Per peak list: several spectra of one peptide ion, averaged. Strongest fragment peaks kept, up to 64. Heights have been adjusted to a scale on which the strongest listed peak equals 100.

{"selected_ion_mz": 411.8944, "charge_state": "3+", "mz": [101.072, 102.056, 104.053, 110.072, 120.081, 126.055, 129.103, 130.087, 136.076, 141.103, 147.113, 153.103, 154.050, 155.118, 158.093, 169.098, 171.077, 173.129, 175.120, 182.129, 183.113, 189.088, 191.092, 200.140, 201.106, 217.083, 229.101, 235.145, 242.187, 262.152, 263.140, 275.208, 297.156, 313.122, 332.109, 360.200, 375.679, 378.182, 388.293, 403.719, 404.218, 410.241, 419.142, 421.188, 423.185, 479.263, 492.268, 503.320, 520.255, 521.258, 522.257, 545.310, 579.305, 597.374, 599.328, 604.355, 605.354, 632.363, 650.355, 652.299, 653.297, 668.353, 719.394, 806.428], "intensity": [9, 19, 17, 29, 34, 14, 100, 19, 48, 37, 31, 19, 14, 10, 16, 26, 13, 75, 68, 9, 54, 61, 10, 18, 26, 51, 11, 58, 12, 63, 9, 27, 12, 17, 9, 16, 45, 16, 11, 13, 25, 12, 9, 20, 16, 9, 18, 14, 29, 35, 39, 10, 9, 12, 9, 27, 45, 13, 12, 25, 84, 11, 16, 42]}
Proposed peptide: QVSISSEDIKK
Confidence in the match: high, 99%
Chemical formula: C52H92N14O20; Calculated monoisotopic mass: 1232.6612 Da; Bonds covered: 7 of 10; Order not fixed by the main ion series: Q1-I4
Annotation:
| m/z | ion |
|---|---|
| 101.072 | a1 |
| 102.056 | imm. E |
| 129.103 | y1-H2O |
| 130.087 | y1-NH3 |
| 147.113 | y1 |
| 200.140 | a2 |
| 275.208 | y2 |
| 297.156 | b3-H2O |
| 360.200 | y6++ |
| 388.293 | y3 |
| 403.719 | y7++ |
| 410.241 | b4-H2O |
| 503.320 | y4 |
| 632.363 | y5 |
| 719.394 | y6 |
| 806.428 | y7 |

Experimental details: The sample was sourced from Escherichia coli. Fragmentation by HCD.